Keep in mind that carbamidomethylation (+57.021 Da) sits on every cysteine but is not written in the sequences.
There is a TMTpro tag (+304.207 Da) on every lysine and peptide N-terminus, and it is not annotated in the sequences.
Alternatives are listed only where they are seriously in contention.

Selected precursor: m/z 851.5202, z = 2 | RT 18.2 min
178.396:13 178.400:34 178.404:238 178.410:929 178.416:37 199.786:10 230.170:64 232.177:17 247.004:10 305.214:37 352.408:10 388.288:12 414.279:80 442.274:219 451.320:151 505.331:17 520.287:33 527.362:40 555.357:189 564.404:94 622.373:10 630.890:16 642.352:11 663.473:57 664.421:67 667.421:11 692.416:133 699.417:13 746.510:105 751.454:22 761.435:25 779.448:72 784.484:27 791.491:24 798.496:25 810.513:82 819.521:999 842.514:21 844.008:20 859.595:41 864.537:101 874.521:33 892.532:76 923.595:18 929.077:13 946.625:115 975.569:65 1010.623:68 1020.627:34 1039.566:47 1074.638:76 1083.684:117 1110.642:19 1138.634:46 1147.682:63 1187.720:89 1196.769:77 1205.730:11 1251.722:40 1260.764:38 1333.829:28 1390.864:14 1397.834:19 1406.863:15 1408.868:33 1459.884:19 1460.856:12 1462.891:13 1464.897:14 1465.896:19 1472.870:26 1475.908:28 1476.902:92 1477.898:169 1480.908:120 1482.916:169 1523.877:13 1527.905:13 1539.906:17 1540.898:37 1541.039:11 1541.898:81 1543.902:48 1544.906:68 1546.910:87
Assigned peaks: 451.320 -> y1; 564.404 -> y2; 663.473 -> y3; 810.513 -> y4; 923.595 -> y5; 1010.623 -> y6; 1147.682 -> y7; 1260.764 -> y8; 630.890 -> y8^2; 442.274 -> b1; 555.357 -> b2; 692.416 -> b3; 779.448 -> b4; 892.532 -> b5; 1039.566 -> b6; 520.287 -> b6^2; 1138.634 -> b7; 1251.722 -> b8; 746.510 -> y4-CH4SO; 859.595 -> y5-CH4SO; 946.625 -> y6-CH4SO; 1083.684 -> y7-CH4SO; 1196.769 -> y8-CH4SO; 622.373 -> y8-NH3^2; 761.435 -> b4-H2O; 874.521 -> b5-H2O; 975.569 -> b6-CH4SO; 1074.638 -> b7-CH4SO; 1187.720 -> b8-CH4SO; 414.279 -> a1; 527.362 -> a2; 664.421 -> a3; 751.454 -> a4; 864.537 -> a5; 1110.642 -> a7; 819.521 -> precursor-CH4SO^2; 842.514 -> precursor-H2O^2; 305.214 -> whole tag
Potential peptides:
#1 HLHSIM[Oxidation]VLK: 0.99
Theoretical neutral mass: 1701.0257 Da; Share of listed intensity explained: 57%; Bond coverage: 8 of 8; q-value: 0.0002; Protein match: Importin-5 (IPO5, O00410); Measured neutral mass: 1701.026 Da; Stretches of unproven order: none

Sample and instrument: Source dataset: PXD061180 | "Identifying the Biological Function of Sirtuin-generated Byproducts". Sample organism: Homo sapiens. The sample: strain: HCT116; material: cell lysate; extract: soluble fraction after 48-58 °C heat gradient; multiplexed treatments: water control, O-acetyl-ADP-ribose, ADP-ribose, nicotinamide, NAD, AMP (1 mM each). Proteolysis: trypsin. Instrument and fragmentation method: Orbitrap Fusion Lumos, HCD.